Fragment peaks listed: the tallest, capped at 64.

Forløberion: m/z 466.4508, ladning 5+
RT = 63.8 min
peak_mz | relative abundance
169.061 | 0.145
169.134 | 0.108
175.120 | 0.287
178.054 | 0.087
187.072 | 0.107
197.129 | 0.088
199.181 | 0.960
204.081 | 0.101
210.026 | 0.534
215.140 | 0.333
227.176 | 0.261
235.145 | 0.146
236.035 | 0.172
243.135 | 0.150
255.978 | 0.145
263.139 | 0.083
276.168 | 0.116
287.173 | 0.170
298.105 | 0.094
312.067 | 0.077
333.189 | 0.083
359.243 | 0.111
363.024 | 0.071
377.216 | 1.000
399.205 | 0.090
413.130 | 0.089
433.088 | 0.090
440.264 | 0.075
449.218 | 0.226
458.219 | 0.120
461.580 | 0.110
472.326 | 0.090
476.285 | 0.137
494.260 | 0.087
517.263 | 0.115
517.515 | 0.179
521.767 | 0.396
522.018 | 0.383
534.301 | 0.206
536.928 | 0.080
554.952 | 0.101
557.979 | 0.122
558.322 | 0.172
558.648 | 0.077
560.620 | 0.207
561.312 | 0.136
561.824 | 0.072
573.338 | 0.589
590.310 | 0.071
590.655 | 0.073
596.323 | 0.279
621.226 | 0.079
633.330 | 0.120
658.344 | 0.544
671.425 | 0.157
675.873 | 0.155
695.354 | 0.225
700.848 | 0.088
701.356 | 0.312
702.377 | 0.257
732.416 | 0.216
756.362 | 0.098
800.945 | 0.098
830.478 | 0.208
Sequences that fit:
  LLEGEDAHLTQYKKEPVTTR: 99%
PTMs: none
Monoisotopic mass: 2327.2121 Da
Mass error: +2.4 ppm
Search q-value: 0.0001
Protein: Keratin, type I cytoskeletal 17 (KRT17, Q04695)
Observed mass: 2327.218 Da
Peak identities:
m/z 169.061: internal EG-H2O
m/z 169.134: internal PV-CO
m/z 175.120: y1
m/z 187.072: internal EG
m/z 197.129: internal PV
m/z 199.181: a2
m/z 215.140: internal LT
m/z 227.176: b2
m/z 243.135: internal LE
m/z 276.168: y2
m/z 287.173: y5++
m/z 377.216: y3
m/z 476.285: y4
m/z 534.301: y13+++
m/z 557.979: y14+++
m/z 573.338: y5
m/z 596.323: y15+++
m/z 658.344: y17+++
m/z 675.873: y11++
m/z 701.356: y18+++
m/z 702.377: y6
m/z 732.416: y12++
m/z 800.945: y13++
m/z 830.478: y7

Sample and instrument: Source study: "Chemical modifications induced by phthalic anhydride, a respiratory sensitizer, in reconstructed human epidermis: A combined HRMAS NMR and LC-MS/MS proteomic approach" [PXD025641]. The sample derives from Homo sapiens. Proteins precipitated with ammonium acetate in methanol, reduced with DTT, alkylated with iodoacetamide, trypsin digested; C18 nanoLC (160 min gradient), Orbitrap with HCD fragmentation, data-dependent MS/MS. Conditions of this sample: material: reconstructed human epidermis. Protease: trypsin. MS used: Q Exactive HF.